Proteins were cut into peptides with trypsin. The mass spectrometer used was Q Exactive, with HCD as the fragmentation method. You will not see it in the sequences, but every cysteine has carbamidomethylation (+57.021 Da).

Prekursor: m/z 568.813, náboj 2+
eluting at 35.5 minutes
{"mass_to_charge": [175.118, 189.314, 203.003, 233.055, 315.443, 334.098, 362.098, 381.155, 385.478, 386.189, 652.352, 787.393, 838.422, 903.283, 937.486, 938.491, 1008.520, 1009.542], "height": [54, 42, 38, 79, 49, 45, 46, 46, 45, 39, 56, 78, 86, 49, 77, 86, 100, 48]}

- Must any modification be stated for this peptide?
  Nope.

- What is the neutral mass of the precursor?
  1135.611 Da, the result of (m/z minus 1.00728) times 2.

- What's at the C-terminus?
  Arginine, symbol R.

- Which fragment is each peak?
  m/z 175.118: y1
m/z 652.352: y4
m/z 838.422: y6
m/z 937.486: y7
m/z 1008.520: y8
m/z 938.491: y7 isotope

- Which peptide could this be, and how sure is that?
  1) KAVADWYKR (prob. 99%)

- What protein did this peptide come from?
  LL-diaminopimelate aminotransferase (dapL, O66630), residues 76 to 84.

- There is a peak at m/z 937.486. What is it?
  Ion y7 is the peak at m/z 937.486: the last 7 residues (VADWYKR), charge 1+.

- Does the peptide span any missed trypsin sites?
  2 found, after K1 and K8.

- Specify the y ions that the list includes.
  y1, y4, y6, y7 and y8.